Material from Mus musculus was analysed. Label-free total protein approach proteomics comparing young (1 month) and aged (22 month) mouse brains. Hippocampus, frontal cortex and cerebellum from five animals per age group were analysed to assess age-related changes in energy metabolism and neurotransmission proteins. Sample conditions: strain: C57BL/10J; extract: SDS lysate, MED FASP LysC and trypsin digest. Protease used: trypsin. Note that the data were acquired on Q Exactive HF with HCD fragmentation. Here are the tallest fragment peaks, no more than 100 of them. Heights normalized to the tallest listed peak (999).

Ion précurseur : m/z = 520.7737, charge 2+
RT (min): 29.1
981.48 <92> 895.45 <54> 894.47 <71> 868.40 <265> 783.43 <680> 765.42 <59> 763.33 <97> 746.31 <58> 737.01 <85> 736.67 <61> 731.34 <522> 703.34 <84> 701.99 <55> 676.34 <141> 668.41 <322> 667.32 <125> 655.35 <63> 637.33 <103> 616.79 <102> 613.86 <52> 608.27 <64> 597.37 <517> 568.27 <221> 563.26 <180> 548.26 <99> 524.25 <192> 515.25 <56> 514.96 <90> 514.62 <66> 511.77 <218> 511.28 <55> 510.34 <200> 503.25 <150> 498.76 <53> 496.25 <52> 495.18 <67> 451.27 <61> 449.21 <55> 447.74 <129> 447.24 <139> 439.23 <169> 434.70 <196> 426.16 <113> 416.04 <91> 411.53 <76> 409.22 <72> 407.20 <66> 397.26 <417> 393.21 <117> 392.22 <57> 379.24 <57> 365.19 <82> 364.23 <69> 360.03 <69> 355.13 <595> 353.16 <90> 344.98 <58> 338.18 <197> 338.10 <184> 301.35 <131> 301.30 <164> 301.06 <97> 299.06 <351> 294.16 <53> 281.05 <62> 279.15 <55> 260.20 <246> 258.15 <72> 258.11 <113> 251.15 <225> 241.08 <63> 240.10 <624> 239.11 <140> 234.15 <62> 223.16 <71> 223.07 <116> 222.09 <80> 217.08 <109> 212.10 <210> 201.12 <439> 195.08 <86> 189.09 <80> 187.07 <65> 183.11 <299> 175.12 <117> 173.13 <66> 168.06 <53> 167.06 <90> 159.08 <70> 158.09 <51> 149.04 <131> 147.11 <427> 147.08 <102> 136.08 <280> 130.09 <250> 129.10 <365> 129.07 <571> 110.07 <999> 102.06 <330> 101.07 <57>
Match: EQDASIHLK
Conf.: 99%
Modified residues: none; Error: +2.9 ppm; Explained intensity: 53%; Backbone bonds with an ion: 7 of 8; Species: Mus musculus; Measured neutral mass: 1039.533 Da; Termini: one end was not made by the enzyme
Identified fragments:
147.11,y1
260.20,y2
397.26,y3
510.34,y4
597.37,y5
668.41,y6
783.43,y7
392.22,y7^2
258.11,b2
129.10,y1-H2O
130.09,y1-NH3
379.24,y3-H2O
765.42,y7-H2O
894.47,y8-NH3
447.24,y8-H2O^2
447.74,y8-NH3^2
240.10,b2-H2O
241.08,b2-NH3
355.13,b3-H2O
426.16,b4-H2O
763.33,b7-H2O
102.06,a1
511.77,p-H2O^2
159.08,int AS
173.13,int SI-CO
183.11,int SI-H2O
187.07,int DA
201.12,int SI
223.16,int IH-CO
251.15,int IH
338.18,int SIH
364.23,int IHL
409.22,int ASIH
451.27,int SIHL
101.07,Q immonium
110.07,H immonium